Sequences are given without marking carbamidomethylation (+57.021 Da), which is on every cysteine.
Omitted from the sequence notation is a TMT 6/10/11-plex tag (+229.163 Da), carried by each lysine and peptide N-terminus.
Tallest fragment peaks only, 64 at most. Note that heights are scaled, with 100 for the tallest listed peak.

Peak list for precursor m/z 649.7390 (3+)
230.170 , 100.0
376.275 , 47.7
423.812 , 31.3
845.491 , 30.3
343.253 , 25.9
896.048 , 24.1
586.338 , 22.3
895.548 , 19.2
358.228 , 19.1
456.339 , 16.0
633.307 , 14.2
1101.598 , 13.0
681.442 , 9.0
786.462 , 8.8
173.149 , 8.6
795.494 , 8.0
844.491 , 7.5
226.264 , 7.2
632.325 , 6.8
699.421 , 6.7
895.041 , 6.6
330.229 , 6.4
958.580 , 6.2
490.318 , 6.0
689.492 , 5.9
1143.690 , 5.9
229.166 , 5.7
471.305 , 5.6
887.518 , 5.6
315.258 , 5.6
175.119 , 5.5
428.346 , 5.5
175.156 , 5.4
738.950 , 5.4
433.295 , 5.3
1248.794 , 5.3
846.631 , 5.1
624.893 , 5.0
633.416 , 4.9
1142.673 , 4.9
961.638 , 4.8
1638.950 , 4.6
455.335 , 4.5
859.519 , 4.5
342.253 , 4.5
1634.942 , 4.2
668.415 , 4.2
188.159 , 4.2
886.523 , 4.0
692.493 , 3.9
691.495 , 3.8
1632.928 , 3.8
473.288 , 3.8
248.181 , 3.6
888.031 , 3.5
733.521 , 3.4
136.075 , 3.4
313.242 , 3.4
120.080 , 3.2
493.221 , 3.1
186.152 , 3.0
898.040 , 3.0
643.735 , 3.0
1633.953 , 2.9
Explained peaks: y1 (376.275), y2 (733.521), y3 (846.631), y3^2 (423.812), y4 (961.638), y7 (1248.794), y7^2 (624.893), y8^2 (681.442), y9^2 (738.950), y10^2 (795.494), b1 (358.228), b2 (471.305), b3 (586.338), b4 (699.421), b5 (786.462), b6 (887.518), b8 (1101.598), a1 (330.229), parent-H2O^3 (643.735), tag ion (230.170)
Top candidate: QIDLSTVDLKK
Estimated probability: 0.99
Modified residues: only the fixed ones; Monoisotopic mass: 1946.2021 Da; Bond coverage: 10 of 10; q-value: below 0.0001; Order taken from the database: none

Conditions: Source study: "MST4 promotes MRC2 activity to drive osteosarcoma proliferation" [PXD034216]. Taxonomy: Homo sapiens. Cell pellets lysed in SDT buffer, FASP trypsin digestion, TMT 6-plex labelling, high-pH reverse-phase fractionation, nanoLC C18 separation, Orbitrap data-dependent top10 HCD acquisition in positive mode. Conditions of this sample: strain: SaOS-2; material: osteosarcoma cells; tmt mix: MST4 overexpression and empty vector control, three replicates each. Proteins were proteolysed with trypsin. Instrument: Orbitrap Fusion (fragmentation by HCD).